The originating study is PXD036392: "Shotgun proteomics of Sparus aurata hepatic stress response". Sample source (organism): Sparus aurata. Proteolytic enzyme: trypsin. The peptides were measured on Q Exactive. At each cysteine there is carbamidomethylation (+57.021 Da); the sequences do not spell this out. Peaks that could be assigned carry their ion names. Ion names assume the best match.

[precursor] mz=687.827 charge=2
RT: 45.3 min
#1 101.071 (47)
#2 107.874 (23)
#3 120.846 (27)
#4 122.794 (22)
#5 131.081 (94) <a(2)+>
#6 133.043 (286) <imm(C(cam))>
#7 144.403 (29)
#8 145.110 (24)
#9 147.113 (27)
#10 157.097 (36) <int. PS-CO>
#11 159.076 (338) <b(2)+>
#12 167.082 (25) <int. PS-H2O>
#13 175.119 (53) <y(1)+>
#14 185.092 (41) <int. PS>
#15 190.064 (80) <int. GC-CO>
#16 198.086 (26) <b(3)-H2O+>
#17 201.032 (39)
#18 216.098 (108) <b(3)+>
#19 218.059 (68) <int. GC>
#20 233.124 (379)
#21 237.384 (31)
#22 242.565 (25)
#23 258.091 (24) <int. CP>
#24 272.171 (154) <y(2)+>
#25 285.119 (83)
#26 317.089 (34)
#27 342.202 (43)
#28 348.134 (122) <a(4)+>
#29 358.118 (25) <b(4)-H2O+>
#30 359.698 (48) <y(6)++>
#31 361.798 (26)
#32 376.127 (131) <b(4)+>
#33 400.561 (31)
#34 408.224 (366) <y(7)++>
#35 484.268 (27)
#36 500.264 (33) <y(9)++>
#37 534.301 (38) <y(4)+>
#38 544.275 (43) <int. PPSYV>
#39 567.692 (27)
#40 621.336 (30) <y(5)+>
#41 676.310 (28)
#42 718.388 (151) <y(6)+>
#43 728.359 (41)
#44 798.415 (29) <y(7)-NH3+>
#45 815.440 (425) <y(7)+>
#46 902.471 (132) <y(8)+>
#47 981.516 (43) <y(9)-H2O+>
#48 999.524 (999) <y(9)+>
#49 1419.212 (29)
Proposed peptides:
* SAGCPSPPSYVPR - 99%
Elemental formula: C59H91N17O19S
Intensity explained: 79%
Bonds covered: 10 of 12
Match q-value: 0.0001
Protein: glucuronosyltransferase (LOC115573261, A0A671YTP2)
Species: Sparus aurata
Measured neutral mass: 1373.639 Da
Residues whose order the peaks leave open: S1-A2, Y10-V11